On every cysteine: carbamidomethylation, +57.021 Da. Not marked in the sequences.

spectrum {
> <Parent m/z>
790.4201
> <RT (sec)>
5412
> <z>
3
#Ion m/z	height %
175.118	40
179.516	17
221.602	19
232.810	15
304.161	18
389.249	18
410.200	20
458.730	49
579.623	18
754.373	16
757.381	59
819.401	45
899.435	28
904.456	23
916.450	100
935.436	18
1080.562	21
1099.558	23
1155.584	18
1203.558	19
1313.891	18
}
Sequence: KKFEDGVYIFILPPSMDTLR
Estimated probability: 90%
Precursor error: -4.9 ppm | Intensity explained: 53% | Cleavages seen: 5 of 19 | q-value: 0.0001 | Protein match: Guanylate kinase (gmk, A0A0K2GC13) | Organism: Nitrospira moscoviensis | Stretches of unproven order: K1-I9, F10-L12, P14-D17, T18-L19
Matched peaks:
- y1, 175.118
- y3, 389.249
- y7(2+), 410.200
- y8(2+), 458.730
- y7, 819.401
- y8-NH3, 899.435
- y8, 916.450
- b9, 1080.562

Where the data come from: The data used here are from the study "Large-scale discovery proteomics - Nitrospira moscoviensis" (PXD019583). The sample material stems from Nitrospira moscoviensis. Recorded for this sample: run type: fraction series; strain: M-1; genome: NZ_CP011801.1; material: cells; medium: NOB mineral salts medium with nitrite; setting: membrane bioreactor, steady state; extract: soluble protein fraction, high pH reversed-phase fractionated; fraction: high pH fraction 7. Proteolysis was carried out with trypsin. Spectra were acquired on Q Exactive.